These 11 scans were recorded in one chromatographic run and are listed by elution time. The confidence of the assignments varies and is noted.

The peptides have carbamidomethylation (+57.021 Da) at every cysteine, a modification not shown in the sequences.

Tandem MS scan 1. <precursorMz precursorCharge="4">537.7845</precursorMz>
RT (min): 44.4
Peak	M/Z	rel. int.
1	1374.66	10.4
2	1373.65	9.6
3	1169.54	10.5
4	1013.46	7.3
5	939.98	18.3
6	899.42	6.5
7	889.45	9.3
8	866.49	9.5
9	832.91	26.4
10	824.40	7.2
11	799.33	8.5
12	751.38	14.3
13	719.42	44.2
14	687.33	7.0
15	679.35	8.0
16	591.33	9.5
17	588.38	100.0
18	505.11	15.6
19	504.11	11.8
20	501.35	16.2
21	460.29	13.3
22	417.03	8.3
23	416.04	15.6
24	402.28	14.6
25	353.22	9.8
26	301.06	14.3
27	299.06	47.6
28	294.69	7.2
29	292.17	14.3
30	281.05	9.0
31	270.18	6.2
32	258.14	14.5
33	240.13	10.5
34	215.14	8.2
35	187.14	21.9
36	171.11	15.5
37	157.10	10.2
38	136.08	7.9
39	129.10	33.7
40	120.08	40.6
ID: IGVTIYKYDDNFMSVVRK
Confidence: 99%
Source protein: D-galactose/methyl-galactoside binding periplasmic protein MglB (mglB, P0AEE5)
Identified fragments:
120.08	imm. F
129.10	y1-H2O
136.08	imm. Y
157.10	int GV
171.11	b2
187.14	int TI-CO
215.14	int TI
240.13	int GVT-H2O
258.14	int GVT
270.18	b3
292.17	int YK
294.69	y5^2
353.22	b4-H2O
402.28	y3
501.35	y4
588.38	y5
687.33	y11^2
719.42	y6
751.38	y12^2
832.91	y13^2
866.49	y7
889.45	y14^2
939.98	y15^2
1373.65	y11
1374.66	y11+i

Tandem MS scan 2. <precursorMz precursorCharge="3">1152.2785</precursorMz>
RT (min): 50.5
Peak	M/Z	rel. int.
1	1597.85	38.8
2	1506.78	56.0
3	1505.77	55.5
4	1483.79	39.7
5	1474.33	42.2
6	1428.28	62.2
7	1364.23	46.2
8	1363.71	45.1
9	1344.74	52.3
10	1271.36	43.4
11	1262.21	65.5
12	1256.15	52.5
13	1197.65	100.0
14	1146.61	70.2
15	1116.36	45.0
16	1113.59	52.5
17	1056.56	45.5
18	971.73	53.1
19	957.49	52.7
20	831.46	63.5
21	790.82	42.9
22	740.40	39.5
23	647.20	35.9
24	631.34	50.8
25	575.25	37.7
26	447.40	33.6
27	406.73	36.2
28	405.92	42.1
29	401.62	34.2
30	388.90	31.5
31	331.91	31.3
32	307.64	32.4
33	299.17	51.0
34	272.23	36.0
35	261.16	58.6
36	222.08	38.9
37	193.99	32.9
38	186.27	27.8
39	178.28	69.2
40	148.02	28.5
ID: GSSLQQGFQKPAQAVNRDVVIGETITVGELANK
Confidence: 90%
Source protein: Translation initiation factor IF-2 (infB, P0A706)
Identified fragments:
261.16	y2
299.17	int QAV
631.34	y6
831.46	y8
1146.61	p-NH3^3
1197.65	y23^2
1256.15	b24^2
1344.74	y13
1505.77	b29^2
1597.85	b31^2

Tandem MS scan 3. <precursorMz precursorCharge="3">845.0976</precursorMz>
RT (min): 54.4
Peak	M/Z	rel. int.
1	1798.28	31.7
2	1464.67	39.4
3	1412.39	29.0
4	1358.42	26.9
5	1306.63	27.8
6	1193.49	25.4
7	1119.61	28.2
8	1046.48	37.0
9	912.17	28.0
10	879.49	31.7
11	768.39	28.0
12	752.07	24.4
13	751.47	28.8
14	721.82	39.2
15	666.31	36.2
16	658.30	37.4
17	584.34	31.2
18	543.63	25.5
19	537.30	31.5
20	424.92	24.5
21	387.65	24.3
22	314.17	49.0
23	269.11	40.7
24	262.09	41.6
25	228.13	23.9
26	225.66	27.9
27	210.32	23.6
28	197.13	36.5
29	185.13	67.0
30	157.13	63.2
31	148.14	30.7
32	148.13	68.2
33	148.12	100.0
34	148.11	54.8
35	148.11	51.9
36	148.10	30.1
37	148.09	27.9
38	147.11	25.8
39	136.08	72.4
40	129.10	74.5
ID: LAEYKYYDMHQVISAALYQVK
Confidence: 90%
Source protein: UDP-galactopyranose mutase (glf, P37747)
Identified fragments:
129.10	y1-H2O
136.08	imm. Y
147.11	y1
157.13	a2
185.13	b2
314.17	b3
537.30	y4
721.82	b11^2
768.39	b6
879.49	y8
1046.48	b8

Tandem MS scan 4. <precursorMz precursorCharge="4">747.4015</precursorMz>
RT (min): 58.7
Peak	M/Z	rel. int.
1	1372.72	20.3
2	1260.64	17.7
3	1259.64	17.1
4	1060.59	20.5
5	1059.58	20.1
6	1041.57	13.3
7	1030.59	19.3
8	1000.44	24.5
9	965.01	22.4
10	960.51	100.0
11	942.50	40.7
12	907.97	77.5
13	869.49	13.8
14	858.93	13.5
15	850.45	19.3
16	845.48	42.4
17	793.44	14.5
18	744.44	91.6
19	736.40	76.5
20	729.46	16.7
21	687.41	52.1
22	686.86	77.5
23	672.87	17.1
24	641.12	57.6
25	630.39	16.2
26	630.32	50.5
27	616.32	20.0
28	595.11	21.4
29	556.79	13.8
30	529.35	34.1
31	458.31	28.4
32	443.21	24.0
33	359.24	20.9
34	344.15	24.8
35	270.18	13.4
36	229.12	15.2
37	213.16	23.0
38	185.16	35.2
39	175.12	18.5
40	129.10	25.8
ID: VLKRAEGDGEGFIVIDDLVDTGGTAVAIR
Confidence: 99%
Source protein: Xanthine-guanine phosphoribosyltransferase (gpt, P0A9M6)
Identified fragments:
175.12	y1
185.16	a2
213.16	b2
229.12	int ID
344.15	int IDD
359.24	y3
443.21	int VIDD
458.31	y4
529.35	y5
556.79	b11^2
630.32	b12^2
630.39	y6
686.86	b13^2
687.41	y7
736.40	b14^2
744.44	y8
845.48	y9
850.45	b16^2
869.49	b8
907.97	b17^2
942.50	y10-H2O
960.51	y10
1041.57	y11-H2O
1059.58	y11
1060.59	y11+i
1259.64	b12
1260.64	b12+i
1372.72	b13

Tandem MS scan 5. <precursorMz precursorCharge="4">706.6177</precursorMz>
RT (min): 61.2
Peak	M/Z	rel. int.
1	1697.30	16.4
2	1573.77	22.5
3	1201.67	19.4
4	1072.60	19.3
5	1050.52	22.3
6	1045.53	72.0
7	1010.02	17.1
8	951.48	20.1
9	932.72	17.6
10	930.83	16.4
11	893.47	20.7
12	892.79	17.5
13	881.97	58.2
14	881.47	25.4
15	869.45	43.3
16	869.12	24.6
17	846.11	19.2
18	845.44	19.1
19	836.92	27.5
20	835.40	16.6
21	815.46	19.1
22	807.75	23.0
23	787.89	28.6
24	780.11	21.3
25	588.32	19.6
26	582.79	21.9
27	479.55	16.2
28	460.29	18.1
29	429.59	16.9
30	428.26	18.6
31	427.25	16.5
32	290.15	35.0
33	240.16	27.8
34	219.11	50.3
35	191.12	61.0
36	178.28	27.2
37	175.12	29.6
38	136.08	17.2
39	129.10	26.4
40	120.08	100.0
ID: FAALIAHAQEVVLYDHPLEMDLTAR
Confidence: 90%
Source protein: Protein FdhE (fdhE, Q8X8B9)
Identified fragments:
120.08	imm. F
136.08	imm. Y
175.12	y1
191.12	a2
219.11	b2
290.15	b3
460.29	y4
582.79	y10-H2O^2
807.75	y21^3
835.40	y7
836.92	y14^2
845.44	y22^3
869.12	y23^3
869.45	y23^3+i
892.79	y24^3
1045.53	y9
1050.52	y18^2
1573.77	y13

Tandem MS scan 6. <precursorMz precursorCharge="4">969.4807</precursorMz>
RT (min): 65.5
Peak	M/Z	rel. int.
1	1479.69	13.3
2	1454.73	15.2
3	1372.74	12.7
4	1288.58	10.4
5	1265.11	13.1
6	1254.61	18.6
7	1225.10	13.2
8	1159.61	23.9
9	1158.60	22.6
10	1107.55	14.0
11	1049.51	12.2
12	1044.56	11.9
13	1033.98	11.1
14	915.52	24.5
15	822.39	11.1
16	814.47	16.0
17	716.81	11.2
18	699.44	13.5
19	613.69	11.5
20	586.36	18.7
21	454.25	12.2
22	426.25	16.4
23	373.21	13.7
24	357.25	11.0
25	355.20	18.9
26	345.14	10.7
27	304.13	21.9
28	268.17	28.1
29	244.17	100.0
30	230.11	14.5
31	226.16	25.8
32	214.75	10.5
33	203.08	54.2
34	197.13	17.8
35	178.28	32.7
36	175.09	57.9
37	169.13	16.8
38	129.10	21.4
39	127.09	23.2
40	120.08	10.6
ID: AMTPVAWWMLHEETVYKGGDTVTLNETDLTQIPK
Confidence: 90%
Source protein: Acid stress chaperone HdeB (hdeB, P0AET2)
Identified fragments:
129.10	y1-H2O
169.13	int PV-CO
175.09	a2
197.13	int PV
203.08	b2
226.16	y2-H2O
230.11	int TQ
244.17	y2
268.17	int PVA
304.13	b3
345.14	int NET
357.25	y3
454.25	int PVAW
586.36	y5
699.44	y6
814.47	y7
915.52	y8
1044.56	y9
1158.60	y10
1159.61	y10+i
1372.74	y12

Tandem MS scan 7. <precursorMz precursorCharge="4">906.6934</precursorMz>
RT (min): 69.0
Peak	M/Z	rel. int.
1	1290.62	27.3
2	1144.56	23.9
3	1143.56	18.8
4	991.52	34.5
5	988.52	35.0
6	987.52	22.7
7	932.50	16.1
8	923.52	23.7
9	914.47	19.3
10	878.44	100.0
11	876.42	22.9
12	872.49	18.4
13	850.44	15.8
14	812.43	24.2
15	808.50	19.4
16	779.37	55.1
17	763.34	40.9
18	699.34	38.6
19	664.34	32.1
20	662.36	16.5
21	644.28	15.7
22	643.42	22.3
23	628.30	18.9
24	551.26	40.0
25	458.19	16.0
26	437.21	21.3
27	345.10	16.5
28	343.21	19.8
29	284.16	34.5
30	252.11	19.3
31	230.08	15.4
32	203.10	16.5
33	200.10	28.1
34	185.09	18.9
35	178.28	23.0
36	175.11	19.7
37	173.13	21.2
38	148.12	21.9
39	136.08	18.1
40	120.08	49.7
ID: AAGAELVGMEDLADQIKKGEM[+15.9949]NFDVVIASPDAM[+15.9949]R
Confidence: 30%
Not ruled out: AAGAELVGM[+15.9949]EDLADQIKKGEMNFDVVIASPDAM[+15.9949]R, probability 25%
Too few site-determining ions to place the modification firmly.
Identified fragments for the leading candidate:
120.08	imm. F
200.10	b3
628.30	y6-CH4SO
699.34	y7-CH4SO
763.34	y7
812.43	y8-CH4SO
876.42	y8

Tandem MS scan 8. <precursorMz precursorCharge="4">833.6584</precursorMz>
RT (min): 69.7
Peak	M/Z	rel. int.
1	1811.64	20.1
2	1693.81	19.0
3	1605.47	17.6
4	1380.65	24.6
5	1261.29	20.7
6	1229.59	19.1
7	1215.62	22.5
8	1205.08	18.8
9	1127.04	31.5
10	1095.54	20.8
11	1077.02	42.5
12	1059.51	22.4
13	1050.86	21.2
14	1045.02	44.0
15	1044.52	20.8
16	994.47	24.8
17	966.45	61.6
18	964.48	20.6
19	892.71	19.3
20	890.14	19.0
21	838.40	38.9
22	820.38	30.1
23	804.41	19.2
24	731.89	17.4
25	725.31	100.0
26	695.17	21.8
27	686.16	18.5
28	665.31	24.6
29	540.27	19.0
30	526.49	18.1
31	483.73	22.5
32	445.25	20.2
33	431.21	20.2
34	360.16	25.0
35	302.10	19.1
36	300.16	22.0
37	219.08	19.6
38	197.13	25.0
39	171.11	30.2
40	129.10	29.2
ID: TPPGAGDEIQLTDAIDMLIEKETVEAYHM[+15.9949]K
Confidence: 85%
Not ruled out: PTPGAGDEIQLTDAIDMLIEKETVEAYHM[+15.9949]K, probability 5%
The order of two neighbouring residues is in doubt.
Source protein: UTP--glucose-1-phosphate uridylyltransferase (galU, P0AEP5)
Identified fragments for the leading candidate:
129.10	y1-H2O
171.11	a2
300.16	int DAI
302.10	int GDE
360.16	int IDM
431.21	y3
665.31	y5
725.31	b8
820.38	b9-H2O
838.40	b9
966.45	b10
994.47	y8
1059.51	y9-CH4SO
1127.04	y19^2
1380.65	y11

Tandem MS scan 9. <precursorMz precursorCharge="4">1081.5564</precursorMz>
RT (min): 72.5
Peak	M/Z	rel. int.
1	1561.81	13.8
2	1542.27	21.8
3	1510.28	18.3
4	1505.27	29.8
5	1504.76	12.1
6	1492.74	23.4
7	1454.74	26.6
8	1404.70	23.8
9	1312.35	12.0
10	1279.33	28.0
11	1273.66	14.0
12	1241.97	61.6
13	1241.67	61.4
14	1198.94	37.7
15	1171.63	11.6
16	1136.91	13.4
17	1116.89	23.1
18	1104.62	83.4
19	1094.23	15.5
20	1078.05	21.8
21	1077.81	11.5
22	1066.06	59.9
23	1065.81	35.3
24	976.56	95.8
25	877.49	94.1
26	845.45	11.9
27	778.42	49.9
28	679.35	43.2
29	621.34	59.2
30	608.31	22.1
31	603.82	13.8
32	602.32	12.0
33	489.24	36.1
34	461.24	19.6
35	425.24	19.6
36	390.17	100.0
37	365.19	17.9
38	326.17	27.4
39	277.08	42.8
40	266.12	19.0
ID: M[+15.9949]ELVLKDAQSALTVSETTFGRDFNEALVHQVVVAYAAGAR
Confidence: 90%
Source protein: Large ribosomal subunit protein uL4 (rplD, P60725)
Identified fragments:
266.12	int HQ
277.08	b2
326.17	b3-CH4SO
365.19	int VHQ
390.17	b3
425.24	b4-CH4SO
461.24	a4
489.24	b4
602.32	b5
608.31	y6
621.34	y12^2
679.35	y7
778.42	y8
845.45	b7
877.49	y9
976.56	y10
1104.62	y11
1241.67	y12
1404.70	y26^2
1504.76	y28^2
1505.27	y28^2+i

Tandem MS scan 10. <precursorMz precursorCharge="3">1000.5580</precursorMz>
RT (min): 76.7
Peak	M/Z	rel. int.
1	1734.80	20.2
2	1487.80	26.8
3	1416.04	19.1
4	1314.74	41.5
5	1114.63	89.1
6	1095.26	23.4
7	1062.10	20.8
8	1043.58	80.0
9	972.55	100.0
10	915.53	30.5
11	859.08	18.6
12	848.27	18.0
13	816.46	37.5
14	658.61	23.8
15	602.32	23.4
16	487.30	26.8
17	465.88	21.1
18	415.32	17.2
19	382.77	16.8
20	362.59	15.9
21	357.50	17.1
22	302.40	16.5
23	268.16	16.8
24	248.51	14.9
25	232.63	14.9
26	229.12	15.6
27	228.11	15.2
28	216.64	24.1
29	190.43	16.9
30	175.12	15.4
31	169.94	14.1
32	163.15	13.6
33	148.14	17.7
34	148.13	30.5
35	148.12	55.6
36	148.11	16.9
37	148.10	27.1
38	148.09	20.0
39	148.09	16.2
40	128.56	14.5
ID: VLSEITSSLNKDSLVVSIAAGVTLDQLAR
Confidence: 90%
Source protein: Pyrroline-5-carboxylate reductase (proC, P0A9L8)
Identified fragments:
175.12	y1
229.12	int LD
487.30	y4
602.32	y5
816.46	y7
915.53	y8
972.55	y9
1043.58	y10
1114.63	y11
1314.74	y13
1487.80	b14

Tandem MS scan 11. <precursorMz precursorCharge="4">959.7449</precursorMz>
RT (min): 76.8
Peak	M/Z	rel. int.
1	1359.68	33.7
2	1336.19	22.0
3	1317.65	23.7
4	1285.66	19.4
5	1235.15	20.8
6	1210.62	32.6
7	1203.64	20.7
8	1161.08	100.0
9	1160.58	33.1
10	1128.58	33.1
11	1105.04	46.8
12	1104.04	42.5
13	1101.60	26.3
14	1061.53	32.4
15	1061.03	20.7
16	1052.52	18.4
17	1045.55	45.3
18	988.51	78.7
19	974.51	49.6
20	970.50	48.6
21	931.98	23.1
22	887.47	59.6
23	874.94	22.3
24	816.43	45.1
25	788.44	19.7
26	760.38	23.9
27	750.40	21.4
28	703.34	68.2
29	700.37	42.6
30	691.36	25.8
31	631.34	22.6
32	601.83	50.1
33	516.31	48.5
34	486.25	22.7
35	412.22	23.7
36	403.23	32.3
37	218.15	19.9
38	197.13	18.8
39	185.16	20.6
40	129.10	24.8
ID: KAM[+15.9949]LQDIATLTGGTVISEEIGM[+15.9949]ELEKATLEDLGQAK
Confidence: 90%
Source protein: Chaperonin GroEL (groEL, P0A6F7)
Identified fragments:
129.10	y1-H2O
218.15	y2
403.23	y4
516.31	y5
601.83	b11^2
631.34	y6
700.37	b14-H2O^2
703.34	b6
760.38	y7
788.44	a7
816.43	b7
874.94	y16^2
887.47	b8
970.50	b9-H2O
974.51	y9
988.51	b9
1045.55	y10
1101.60	b10
1104.04	y20^2
1128.58	y21-CH4SO^2
1160.58	y21^2
1285.66	y12-NH3
1317.65	y25^2
1359.68	y26-NH3^2

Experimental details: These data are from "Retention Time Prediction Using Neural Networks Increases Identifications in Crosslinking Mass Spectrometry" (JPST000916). Sample origin: Escherichia coli. Recorded for this sample: material: Fanconi anaemia monoubiquitin ligase complex; extract: SCX fractionation; fraction: SCX 25 to 28. Digested with trypsin. Instrument | Q Exactive.